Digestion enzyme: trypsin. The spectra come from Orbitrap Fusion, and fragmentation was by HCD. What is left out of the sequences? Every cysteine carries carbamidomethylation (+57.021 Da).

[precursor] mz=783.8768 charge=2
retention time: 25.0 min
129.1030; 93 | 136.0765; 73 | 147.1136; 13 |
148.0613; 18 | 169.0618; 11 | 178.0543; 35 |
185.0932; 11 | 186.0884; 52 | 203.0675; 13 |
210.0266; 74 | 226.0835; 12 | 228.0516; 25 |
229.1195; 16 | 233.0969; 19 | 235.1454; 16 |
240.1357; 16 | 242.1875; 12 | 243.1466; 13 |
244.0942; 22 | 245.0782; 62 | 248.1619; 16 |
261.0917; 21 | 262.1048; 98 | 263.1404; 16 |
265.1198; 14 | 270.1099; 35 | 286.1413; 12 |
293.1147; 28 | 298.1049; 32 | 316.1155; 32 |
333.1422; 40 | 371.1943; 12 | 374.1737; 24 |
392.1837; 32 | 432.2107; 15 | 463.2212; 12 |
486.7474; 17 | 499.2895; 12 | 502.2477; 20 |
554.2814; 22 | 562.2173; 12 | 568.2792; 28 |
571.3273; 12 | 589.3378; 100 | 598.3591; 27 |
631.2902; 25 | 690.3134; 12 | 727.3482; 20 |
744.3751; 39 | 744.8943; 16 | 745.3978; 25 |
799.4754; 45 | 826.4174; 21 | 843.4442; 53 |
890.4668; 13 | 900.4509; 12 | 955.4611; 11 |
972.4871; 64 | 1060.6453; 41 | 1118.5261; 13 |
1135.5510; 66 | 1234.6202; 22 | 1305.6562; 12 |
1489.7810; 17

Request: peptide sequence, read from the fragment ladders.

The precursor, m/z 783.8768 with charge state 2+, has neutral mass 1565.739 Da.

y series, read from the C-terminus, beginning at water plus a proton (19.018):
y1 148.0613: +129.0435 = E
y2 262.1048: +114.0435 = N
y3 333.1422: +71.0374 = A
y4 432.2107: +99.0685 = V
The gap from the last y ion to the whole peptide (MH+) is 1134.54, which corresponds to a gap that this step does not resolve

The b ladder begins at 1.007 (a proton) and is read from the N-terminus:
b? 502.2477: +501.2404 = a gap that this step does not resolve
b? 631.2902: +129.0425 = E
b? 744.3751: +113.0849 = L/I
b? 843.4442: +99.0691 = V
b? 972.4871: +129.0429 = E
b? 1135.5510: +163.0639 = Y
b? 1234.6202: +99.0692 = V
b? 1305.6562: +71.0360 = A
Step from the last b ion to MH+ less water: 243.08 = possibly D + Q, or E + N

Partial sequence: <501.2404>ELVEYVANE. Leu and Ile weigh the same, so both are written L.

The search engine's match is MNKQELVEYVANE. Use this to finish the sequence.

501.2404 = MNKQ (calculated 501.237)
The whole peptide comes to 1565.740 Da, against 1565.739 measured.

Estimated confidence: probable
What each peak is: 262.10 is y2, 136.08 is imm(Y), 1135.55 is b9, 972.49 is b8, 245.08 is y2-NH3, 843.44 is b7, 186.09 is internal AN, 333.14 is y3, 744.38 is b6, 316.12 is y3-NH3, 392.18 is internal VEY, 568.28 is b9^2, 293.11 is internal EY, 631.29 is b5, 374.17 is internal VEY-H2O, 244.09 is y2-H2O, 1234.62 is b10, 826.42 is b7-NH3, 502.25 is b4, 727.35 is b6-NH3, 148.06 is y1, 486.75 is b8^2, 229.12 is internal VE, 235.15 is internal YV-CO, 263.14 is internal YV, 432.21 is y4, 265.12 is internal EY-CO, 243.15 is internal NK, 1118.53 is b9-NH3, 1305.66 is b11, 371.19 is internal QEL, 463.22 is internal EYVA, 499.29 is internal KQEL, 955.46 is b8-NH3